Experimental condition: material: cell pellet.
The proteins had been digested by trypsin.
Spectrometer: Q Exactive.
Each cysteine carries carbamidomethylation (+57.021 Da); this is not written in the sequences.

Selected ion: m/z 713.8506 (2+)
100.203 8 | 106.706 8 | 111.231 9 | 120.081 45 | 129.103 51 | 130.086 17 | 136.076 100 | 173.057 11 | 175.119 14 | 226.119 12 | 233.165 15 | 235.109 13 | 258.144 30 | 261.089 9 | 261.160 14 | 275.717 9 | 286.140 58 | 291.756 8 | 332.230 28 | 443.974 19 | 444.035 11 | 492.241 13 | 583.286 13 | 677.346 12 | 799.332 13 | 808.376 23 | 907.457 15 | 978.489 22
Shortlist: {"DGLYAVMETDKGK": 0.99}
Chemical formula: C61H99N15O22S | Monoisotopic mass: 1425.6810 Da | Precursor error: +4.0 ppm | Intensity explained: 61%
Ion assignments: 332.23 -> y(3)+; 677.35 -> y(6)+; 907.46 -> y(8)+; 978.49 -> y(9)+; 173.06 -> b(2)+; 286.14 -> b(3)+; 129.10 -> y(1)-H2O+; 130.09 -> y(1)-NH3+; 258.14 -> a(3)+; 235.11 -> int. YA; 261.09 -> int. ME; 136.08 -> imm Y